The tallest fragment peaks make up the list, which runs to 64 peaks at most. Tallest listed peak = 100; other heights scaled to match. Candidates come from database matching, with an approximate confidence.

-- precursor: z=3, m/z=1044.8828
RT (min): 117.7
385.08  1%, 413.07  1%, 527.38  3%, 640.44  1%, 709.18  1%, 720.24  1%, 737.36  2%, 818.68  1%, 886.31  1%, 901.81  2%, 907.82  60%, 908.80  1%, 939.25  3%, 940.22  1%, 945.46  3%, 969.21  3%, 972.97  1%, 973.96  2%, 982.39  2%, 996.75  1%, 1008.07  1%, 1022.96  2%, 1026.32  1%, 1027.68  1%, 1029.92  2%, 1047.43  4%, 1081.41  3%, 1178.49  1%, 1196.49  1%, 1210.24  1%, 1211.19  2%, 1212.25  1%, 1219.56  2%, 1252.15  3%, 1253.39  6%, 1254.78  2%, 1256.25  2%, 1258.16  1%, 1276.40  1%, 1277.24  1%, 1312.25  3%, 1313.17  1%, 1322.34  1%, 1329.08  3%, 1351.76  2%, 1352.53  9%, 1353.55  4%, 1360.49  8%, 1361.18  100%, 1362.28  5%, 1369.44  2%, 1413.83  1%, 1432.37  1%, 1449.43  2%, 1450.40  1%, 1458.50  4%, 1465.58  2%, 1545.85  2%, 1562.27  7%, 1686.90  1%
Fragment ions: y25^3+ (907.82), y26^3+ (945.46), y27^3+ (969.21), y20^2+ (1081.41), y22^2+ (1219.56), y24^2+ (1312.25), b13-NH3 or y25-NH3^2+ (1352.53), y25^2+ (1361.18), b27^2+ (1458.50)
Shortlist:
1) IDAIPADQM[+15.9949]GLDIGVETQKLFADTIKDAK 90%
Chemical formula: C137H226N34O47S; Calculated mass: 3131.6060 Da; Precursor mass error: +6.6 ppm; Species: Eubacterium maltosivorans; Order taken from the database: I1-D2, A6-D7, Q8-M9, G10-D27, A28-K29

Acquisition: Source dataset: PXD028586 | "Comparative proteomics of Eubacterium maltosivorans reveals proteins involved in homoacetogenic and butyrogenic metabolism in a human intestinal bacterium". Origin (species): Eubacterium maltosivorans. Sample conditions: material: cells; time: late exponential phase. Enzymatic digestion was performed using trypsin. Instrument used: LTQ Orbitrap. Fragmentation used: CID. Low-resolution MS/MS; allow 0.5 m/z on fragment masses.